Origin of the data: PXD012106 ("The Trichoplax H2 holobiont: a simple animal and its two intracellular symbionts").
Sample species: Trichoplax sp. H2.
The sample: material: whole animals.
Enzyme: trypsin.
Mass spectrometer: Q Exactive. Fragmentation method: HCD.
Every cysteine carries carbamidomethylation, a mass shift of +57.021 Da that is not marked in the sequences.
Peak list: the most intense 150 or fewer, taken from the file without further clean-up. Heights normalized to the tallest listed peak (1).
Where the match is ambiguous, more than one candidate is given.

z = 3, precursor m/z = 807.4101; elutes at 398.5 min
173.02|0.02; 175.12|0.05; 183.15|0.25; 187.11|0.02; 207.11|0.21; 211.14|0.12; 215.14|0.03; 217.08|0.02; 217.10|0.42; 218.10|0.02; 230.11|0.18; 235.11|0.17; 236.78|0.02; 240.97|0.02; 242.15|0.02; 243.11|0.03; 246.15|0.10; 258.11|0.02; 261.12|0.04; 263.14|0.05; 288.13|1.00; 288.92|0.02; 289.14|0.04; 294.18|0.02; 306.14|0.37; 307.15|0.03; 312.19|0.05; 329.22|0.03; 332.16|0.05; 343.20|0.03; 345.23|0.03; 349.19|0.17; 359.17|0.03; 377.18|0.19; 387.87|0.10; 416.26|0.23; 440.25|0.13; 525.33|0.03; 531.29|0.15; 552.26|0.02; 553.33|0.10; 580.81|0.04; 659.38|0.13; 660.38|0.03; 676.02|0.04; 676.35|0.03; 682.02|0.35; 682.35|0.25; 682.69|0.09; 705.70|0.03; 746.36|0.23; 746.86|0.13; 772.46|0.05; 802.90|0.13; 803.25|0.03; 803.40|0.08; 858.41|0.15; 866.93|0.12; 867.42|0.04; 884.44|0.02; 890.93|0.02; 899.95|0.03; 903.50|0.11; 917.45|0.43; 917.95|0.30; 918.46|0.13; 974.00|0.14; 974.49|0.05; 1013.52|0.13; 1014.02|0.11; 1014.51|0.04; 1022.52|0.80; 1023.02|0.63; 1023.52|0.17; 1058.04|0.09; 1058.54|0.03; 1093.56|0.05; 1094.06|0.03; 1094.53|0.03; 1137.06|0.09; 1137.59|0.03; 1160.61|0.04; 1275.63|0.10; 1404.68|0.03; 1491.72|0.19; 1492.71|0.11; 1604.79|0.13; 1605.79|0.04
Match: FSAAPLTQLSEDEQMLKDAVAR
Chance of being right: 0.99
Mods: none
Calculated mass: 2419.2053 Da
Precursor mass error: +1.3 ppm
Explained intensity: 86%
Cleavages seen: 20 of 21
From protein: Short/branched chain specific acyl-CoA dehydrogenase, mitochondrial (TRIADDRAFT_19851, B3RK82)
Protein positions: 8-29
Precursor neutral mass: 2419.208 Da
Peak labels:
175.12: y1
183.15: internal PL-CO
207.11: a2
211.14: internal PL
215.14: internal LT
217.10: b2-H2O
218.10: b2-H2O iso1
230.11: internal TQ
235.11: b2
242.15: internal QL
246.15: y2
258.11: internal EQ
288.13: b3-H2O
289.14: b3-H2O iso1
294.18: internal PLT-H2O
306.14: b3
307.15: b3 iso1
312.19: internal PLT
343.20: internal LTQ
345.23: y3
349.19: a4
359.17: b4-H2O
377.18: b4
416.26: y4
440.25: internal PLTQ
531.29: y5
553.33: internal PLTQL
580.81: y10^2+
659.38: y6
660.38: y6 iso1
705.70: y19^3+
746.36: y13^2+
746.86: y13^2+ iso1
772.46: y7
802.90: y14^2+
803.40: y14^2+ iso1
858.41: y15-NH3^2+
866.93: y15^2+
867.42: y15^2+ iso1
903.50: y8
917.45: y16^2+
917.95: y16^2+ iso1
918.46: y16^2+ iso2
974.00: y17^2+
974.49: y17^2+ iso1
1013.52: y18-H2O^2+
1014.02: y18-H2O^2+ iso1
1022.52: y18^2+
1023.02: y18^2+ iso1
1023.52: y18^2+ iso2
1058.04: y19^2+
1093.56: y20^2+
1094.06: y20^2+ iso1
1137.06: y21^2+
1160.61: y10
1275.63: y11
1404.68: y12
1491.72: y13
1492.71: y13 iso1
1604.79: y14
1605.79: y14 iso1